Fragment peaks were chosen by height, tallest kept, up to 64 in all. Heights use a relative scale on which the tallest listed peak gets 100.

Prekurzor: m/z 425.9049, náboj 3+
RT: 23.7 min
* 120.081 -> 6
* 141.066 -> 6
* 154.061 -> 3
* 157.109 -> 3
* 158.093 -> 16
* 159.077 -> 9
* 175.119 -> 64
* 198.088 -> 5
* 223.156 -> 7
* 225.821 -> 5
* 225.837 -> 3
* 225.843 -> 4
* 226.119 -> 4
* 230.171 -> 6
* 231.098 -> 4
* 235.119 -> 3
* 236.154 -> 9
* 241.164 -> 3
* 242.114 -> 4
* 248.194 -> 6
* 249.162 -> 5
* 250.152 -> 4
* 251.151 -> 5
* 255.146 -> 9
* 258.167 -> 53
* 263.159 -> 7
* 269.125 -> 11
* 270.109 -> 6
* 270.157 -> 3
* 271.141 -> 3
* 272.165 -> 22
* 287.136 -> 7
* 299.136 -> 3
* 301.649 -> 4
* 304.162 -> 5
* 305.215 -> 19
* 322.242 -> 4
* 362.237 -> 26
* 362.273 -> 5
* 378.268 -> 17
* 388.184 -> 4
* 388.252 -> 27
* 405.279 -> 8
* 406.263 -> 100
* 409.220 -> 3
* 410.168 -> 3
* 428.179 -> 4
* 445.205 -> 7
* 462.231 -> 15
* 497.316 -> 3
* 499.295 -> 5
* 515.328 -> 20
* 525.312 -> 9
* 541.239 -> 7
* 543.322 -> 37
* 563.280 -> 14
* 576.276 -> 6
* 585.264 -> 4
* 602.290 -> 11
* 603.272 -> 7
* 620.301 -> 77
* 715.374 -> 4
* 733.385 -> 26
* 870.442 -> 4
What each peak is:
m/z 175.119: y1+
m/z 304.162: y2+
m/z 462.231: y4+
m/z 563.280: y5+
m/z 620.301: y6+
m/z 733.385: y7+
m/z 870.442: y8+
m/z 406.263: b1+
m/z 543.322: b2+
m/z 272.165: b2++
m/z 157.109: y1-H2O+
m/z 158.093: y1-NH3+
m/z 287.136: y2-NH3+
m/z 388.184: y3-NH3+
m/z 445.205: y4-NH3+
m/z 602.290: y6-H2O+
m/z 603.272: y6-NH3+
m/z 301.649: y6-H2O++
m/z 715.374: y7-H2O+
m/z 525.312: b2-H2O+
m/z 263.159: b2-H2O++
m/z 378.268: a1+
m/z 515.328: a2+
m/z 141.066: int. GT-H2O
m/z 159.077: int. GT
m/z 223.156: int. HL-CO
m/z 231.098: int. TE
m/z 251.151: int. HL
m/z 409.220: int. HLGT
m/z 305.215: cleaved tag
Call: (tmtpro)-THLGTGTER [almost certain]
Modified residues: a TMTpro tag on the N-terminus; Elemental formula: C47[13C]7H91N15[15N]2O18; Matched intensity: 67%; Protein match: Focal adhesion kinase 1 (Ptk2, O35346); Position in protein: 20-28

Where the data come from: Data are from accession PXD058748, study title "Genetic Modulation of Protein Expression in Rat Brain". The sample comes from Rattus norvegicus. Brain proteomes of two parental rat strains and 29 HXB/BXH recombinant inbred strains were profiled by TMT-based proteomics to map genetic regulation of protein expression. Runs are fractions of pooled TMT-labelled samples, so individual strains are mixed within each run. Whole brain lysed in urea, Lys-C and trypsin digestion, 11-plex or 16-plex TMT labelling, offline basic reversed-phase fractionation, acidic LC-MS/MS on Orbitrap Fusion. The digest was prepared with trypsin. Instrument: Orbitrap Fusion, HCD.